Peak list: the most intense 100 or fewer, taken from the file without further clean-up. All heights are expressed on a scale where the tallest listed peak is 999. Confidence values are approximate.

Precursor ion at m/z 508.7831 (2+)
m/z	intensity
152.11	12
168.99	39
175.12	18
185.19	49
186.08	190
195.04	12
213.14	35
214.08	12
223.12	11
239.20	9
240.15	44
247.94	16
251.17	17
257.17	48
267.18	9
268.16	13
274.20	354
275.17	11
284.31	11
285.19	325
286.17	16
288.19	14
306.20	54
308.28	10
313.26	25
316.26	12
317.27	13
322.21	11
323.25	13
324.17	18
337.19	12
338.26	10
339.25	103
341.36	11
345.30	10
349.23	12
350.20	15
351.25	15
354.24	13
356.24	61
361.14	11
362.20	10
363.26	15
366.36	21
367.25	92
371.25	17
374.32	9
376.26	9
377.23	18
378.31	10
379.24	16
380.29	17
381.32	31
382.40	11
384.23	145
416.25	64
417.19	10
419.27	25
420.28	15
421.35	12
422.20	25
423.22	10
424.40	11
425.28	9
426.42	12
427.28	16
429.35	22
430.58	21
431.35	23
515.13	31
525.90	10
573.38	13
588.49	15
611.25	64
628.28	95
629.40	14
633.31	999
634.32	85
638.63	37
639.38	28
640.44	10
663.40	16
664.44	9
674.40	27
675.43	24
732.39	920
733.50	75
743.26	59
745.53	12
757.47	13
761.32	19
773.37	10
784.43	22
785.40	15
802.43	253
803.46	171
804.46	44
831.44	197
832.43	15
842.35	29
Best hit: ANVVMIDVR
Est. probability: 0.99
Molecular formula: C43H77N13O13S
Theoretical neutral mass: 1015.5485 Da
Matched intensity: 66%
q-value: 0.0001
Protein's organism: Bdellovibrio bacteriovorus
Neutral mass: 1015.552 Da
Annotation: 633.31 y5, 732.39 y6, 274.20 y2, 285.19 b3, 831.44 y7, 186.08 b2, 384.23 b4, 628.28 b6, 634.32 y5 iso1, 733.50 y6 iso1, 416.25 y7²⁺, 611.25 b6-NH3, 356.24 a4, 743.26 b7, 168.99 b2-NH3, 515.13 b5, 842.35 b8, 832.43 y7 iso1, 629.40 b6 iso1

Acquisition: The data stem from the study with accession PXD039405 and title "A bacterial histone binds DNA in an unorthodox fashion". Experimental condition: organism: Bdellovibrio bacteriovorus; material: cells; extract: sucrose gradient top fraction (soluble cytosolic proteins); method: LTQ Orbitrap Velos, CID, 120 min stepped gradient. Protease for the digest: trypsin. The experiment used CID for fragmentation. Fragment m/z values are accurate only to about 0.5.